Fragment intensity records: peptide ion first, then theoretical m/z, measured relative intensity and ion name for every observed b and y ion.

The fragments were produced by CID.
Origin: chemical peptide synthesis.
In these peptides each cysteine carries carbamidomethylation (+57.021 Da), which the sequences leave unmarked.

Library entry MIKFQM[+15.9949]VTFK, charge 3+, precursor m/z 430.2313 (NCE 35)
147.113;1(y1)  187.117;1(b3^2+)  198.118;1(y3^2+)  245.132;7(b2)
294.181;1(y2)  321.170;1(y5^2+)  324.681;1(b5^2+)  373.227;1(b3)
385.199;1(y6^2+)  395.229;3(y3)  398.198;4(b6^2+)  447.732;1(b7^2+)
458.733;1(y7^2+)  494.297;3(y4)  498.256;1(b8^2+)  520.295;1(b4)
522.781;52(y8^2+)  571.790;1(b9^2+)  579.323;100(y9^2+)  641.333;2(y5)
648.354;1(b5)  769.391;1(y6)  795.389;1(b6)  894.458;1(b7)
916.460;2(y7)  995.505;1(b8)

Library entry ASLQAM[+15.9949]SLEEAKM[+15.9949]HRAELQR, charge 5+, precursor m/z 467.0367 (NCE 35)
159.076;6(b2)  175.119;1(y1)  258.152;1(y6^3+)  272.160;2(b3)
273.156;1(y4^2+)  308.674;1(y5^2+)  352.850;2(y8^3+)  386.725;5(y6^2+)
395.549;3(y9^3+)  400.219;9(b4)  416.262;1(y3)  419.228;13(y10^3+)
455.254;5(y7^2+)  462.242;1(y11^3+)  471.256;3(b5)  505.256;60(y12^3+)
520.578;1(b14^3+)  542.951;20(y13^3+)  571.962;100(y14^3+)  572.612;44(b15^3+)
596.291;1(b16^3+)  616.341;2(y5)  618.292;2(b6)  620.973;16(y15^3+)
628.338;1(y10^2+)  644.652;18(y16^3+)  677.000;1(b18^3+)  687.339;7(y17^3+)
705.324;2(b7)  725.033;1(y18^3+)  757.381;1(y12^2+)  813.923;1(y13^2+)
818.408;1(b8)  858.414;1(b15^2+)  947.450;1(b9)  1014.996;1(b18^2+)
1130.562;1(y19^2+)

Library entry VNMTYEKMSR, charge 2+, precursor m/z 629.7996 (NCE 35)
214.119;20(b2)  262.151;12(y2)  345.159;8(b3)  393.191;25(y3)
407.200;7(y6^2+)  446.207;5(b4)  457.724;32(y7^2+)  499.228;4(b8^2+)
521.286;39(y4)  523.244;87(y8^2+)  580.265;100(y9^2+)  609.270;16(b5)
650.329;34(y5)  738.313;6(b6)  813.392;59(y6)  866.408;4(b7)
914.440;79(y7)  997.448;11(b8)  1045.480;44(y8)  1084.480;7(b9)
1159.523;3(y9)